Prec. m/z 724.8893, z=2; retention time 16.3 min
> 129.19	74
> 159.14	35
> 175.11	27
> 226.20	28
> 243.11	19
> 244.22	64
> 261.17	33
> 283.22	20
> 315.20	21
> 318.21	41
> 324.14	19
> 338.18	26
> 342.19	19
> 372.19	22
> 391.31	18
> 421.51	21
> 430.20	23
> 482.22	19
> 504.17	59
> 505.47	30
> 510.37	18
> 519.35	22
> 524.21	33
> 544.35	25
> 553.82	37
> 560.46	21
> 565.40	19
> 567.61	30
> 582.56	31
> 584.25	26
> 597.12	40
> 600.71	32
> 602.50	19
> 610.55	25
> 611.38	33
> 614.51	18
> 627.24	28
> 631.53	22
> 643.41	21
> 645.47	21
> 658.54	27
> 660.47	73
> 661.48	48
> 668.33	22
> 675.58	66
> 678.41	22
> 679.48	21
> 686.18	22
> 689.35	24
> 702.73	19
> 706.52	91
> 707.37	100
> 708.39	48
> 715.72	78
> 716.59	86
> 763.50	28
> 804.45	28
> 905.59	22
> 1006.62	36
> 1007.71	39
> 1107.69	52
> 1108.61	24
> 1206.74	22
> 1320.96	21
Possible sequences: {"KNVTTTTTGDVVGR": 0.99}
Mods: none; Elemental formula: C59H105N19O23; Monoisotopic mass: 1447.7631 Da; Precursor error: +0.7 ppm; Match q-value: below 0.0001; Protein: Ribosome production factor 2 homolog (TGME49_232520, A0A125YQE2); Observed mass: 1447.764 Da
What each peak is:
> 129.19	74 [none]
> 159.14	35 [none]
> 175.11	27 [y1]
> 226.20	28 [b2-17]
> 243.11	19 [b2]
> 244.22	64 [none]
> 261.17	33 [none]
> 283.22	20 [none]
> 315.20	21 [none]
> 318.21	41 [none]
> 324.14	19 [b3-18]
> 338.18	26 [none]
> 342.19	19 [b3]
> 372.19	22 [none]
> 391.31	18 [none]
> 421.51	21 [none]
> 430.20	23 [y4]
> 482.22	19 [none]
> 504.17	59 [y10(2+)]
> 505.47	30 [none]
> 510.37	18 [b10(2+)]
> 519.35	22 [none]
> 524.21	33 [none]
> 544.35	25 [b5]
> 553.82	37 [none]
> 560.46	21 [none]
> 565.40	19 [none]
> 567.61	30 [none]
> 582.56	31 [none]
> 584.25	26 [y6-18]
> 597.12	40 [none]
> 600.71	32 [none]
> 602.50	19 [y6]
> 610.55	25 [none]
> 611.38	33 [none]
> 614.51	18 [none]
> 627.24	28 [b6-18]
> 631.53	22 [none]
> 643.41	21 [none]
> 645.47	21 [b6]
> 658.54	27 [none]
> 660.47	73 [none]
> 661.48	48 [none]
> 668.33	22 [none]
> 675.58	66 [none]
> 678.41	22 [none]
> 679.48	21 [none]
> 686.18	22 [none]
> 689.35	24 [none]
> 702.73	19 [none]
> 706.52	91 [none]
> 707.37	100 [none]
> 708.39	48 [none]
> 715.72	78 [parent-18(2+)]
> 716.59	86 [none]
> 763.50	28 [none]
> 804.45	28 [y8]
> 905.59	22 [y9]
> 1006.62	36 [y10]
> 1007.71	39 [none]
> 1107.69	52 [y11]
> 1108.61	24 [y11+i]
> 1206.74	22 [y12]
> 1320.96	21 [none]

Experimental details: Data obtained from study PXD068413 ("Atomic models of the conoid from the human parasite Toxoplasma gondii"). Sample: Toxoplasma gondii. The digesting enzyme was trypsin. MS/MS acquired on Orbitrap Eclipse. Fragments were measured at unit resolution, so match them within 0.5 m/z.